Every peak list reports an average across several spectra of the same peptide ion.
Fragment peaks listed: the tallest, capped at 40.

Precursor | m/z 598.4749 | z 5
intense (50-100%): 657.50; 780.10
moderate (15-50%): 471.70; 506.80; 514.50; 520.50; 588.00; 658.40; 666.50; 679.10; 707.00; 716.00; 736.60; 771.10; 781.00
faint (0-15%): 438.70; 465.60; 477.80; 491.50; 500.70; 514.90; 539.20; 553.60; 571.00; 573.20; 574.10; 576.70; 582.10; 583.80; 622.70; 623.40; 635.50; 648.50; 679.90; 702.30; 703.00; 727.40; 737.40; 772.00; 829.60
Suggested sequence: EDKHYGYTSYSVSDSEKEIM(+15.99)AEIYK
Confidence: very likely
Alternative assignments: none
Mods: oxidation on M20
Molecular formula: C131H194N30O48S
Theoretical neutral mass: 2987.3382 Da
Intensity explained: 50%
Cleavages seen: 7 of 24
Taxon: Rattus norvegicus
Order taken from the database: E1-S11, K17-M20, A21-K25
Annotated peaks:
- 506.80: y8++ or b13+++
- 520.50: y13+++
- 553.60: y14+++
- 571.00: y9++
- 623.40: y5
- 635.50: y10++
- 666.50: b11++
- 679.10: y11++
- 707.00: b12-H2O++
- 716.00: b12++
- 736.60: y12++
- 780.10: y13++
- 829.60: y14++

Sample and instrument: Sample organism: Rattus norvegicus. Peptide fragmentation: CID. Fragment m/z values are accurate only to about 0.5.